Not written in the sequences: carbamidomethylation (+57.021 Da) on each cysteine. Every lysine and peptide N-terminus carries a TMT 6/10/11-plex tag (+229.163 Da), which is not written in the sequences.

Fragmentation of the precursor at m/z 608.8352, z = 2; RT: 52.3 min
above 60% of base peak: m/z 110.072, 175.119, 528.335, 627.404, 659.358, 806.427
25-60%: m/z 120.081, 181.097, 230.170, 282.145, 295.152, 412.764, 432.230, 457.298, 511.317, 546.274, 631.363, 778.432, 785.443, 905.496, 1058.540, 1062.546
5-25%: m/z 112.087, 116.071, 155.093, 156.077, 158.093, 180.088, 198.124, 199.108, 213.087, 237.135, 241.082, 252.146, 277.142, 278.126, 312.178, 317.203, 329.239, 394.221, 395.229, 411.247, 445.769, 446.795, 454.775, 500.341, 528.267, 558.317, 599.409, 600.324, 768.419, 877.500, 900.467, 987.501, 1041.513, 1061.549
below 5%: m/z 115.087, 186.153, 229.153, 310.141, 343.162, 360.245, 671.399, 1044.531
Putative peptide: SDNLFVHR
Probability correct: 0.99
PTMs: only the fixed ones
Chemical formula: C51[13C]4H86N15[15N]O15
Mass error: -0.4 ppm
Intensity explained: 52%
Cleavages seen: 7 of 7
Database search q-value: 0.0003
Protein match: GH08937p (ND-24, Q7JYN2)
Position in protein: 55-62
Cleavage: one end was not made by the enzyme
Annotation: 110.072 imm(H); 112.087 imm(R-NH3); 120.081 imm(F); 158.093 y1-NH3; 175.119 y1; 230.170 cleaved tag; 237.135 VH internal; 295.152 y2-NH3; 312.178 y2; 317.203 b1; 343.162 DNL internal; 394.221 y3-NH3; 411.247 y3; 432.230 b2; 528.267 b3-H2O; 546.274 b3; 558.317 y4; 600.324 p-NH3^2+; 631.363 a4; 659.358 b4; 671.399 y5; 768.419 y6-NH3; 778.432 a5; 785.443 y6; 806.427 b5; 877.500 a6; 900.467 y7; 905.496 b6

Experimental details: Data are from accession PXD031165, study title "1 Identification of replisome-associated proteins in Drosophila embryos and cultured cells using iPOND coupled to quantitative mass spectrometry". Source species: Drosophila melanogaster. Proteins were digested with trypsin. Method used for fragmentation: HCD.